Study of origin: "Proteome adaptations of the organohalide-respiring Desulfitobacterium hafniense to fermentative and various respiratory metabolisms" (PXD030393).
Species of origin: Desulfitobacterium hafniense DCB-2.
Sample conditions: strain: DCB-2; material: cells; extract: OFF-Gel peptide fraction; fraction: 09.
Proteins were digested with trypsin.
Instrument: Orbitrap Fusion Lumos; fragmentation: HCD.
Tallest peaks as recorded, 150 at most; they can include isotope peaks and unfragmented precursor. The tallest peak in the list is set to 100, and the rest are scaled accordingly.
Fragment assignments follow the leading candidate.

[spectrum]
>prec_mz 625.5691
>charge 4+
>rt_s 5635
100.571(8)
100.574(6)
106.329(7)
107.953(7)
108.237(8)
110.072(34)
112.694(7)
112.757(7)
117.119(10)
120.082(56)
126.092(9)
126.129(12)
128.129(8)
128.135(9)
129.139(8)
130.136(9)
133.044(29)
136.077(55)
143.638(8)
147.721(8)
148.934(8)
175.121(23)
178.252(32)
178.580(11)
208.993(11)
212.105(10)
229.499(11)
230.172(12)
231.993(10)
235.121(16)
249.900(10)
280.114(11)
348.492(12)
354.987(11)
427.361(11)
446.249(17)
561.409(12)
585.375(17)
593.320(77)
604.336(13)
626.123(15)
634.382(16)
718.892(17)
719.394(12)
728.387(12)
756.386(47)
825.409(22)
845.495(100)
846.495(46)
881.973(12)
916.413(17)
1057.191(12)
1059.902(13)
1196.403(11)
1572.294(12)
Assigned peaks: 175.121: y1 +R | 585.375: y5 | 845.495: y7 +PY | 604.336: y11^2+ | 718.892: y14^2+ +GTA | 446.249: b2 +[+229.1629]-DT | 593.320: b3 +F | 756.386: b4 +Y | 916.413: b5 +C[+57.0215] | 728.387: a4 | 235.121: internal PH | 110.072: immonium H | 120.082: immonium F | 133.044: immonium C(cam) | 136.077: immonium Y | 230.172: tag ion | 126.129: tag reporter | 128.129: tag reporter | 128.135: tag reporter | 129.139: tag reporter | 130.136: tag reporter | 719.394: y14^2+ iso1 | 846.495: y7 iso1
Likeliest peptide: [+229.1629]-DTFYC[+57.0215]FGTAAGPHPYPTIVR, probability 0.90
Formula: C113[13C]4H168N27[15N]O31S
Calculated mass: 2498.2256 Da
Precursor mass error: +8.7 ppm
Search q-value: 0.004
Source protein: Tryptophan synthase beta chain (trpB, B8FVH6)
Taxon: Desulfitobacterium hafniense
Measured neutral mass: 2498.247 Da
Stretches of unproven order: D1-T2, G7-A9, A10-H13, P14-Y15, P16-V19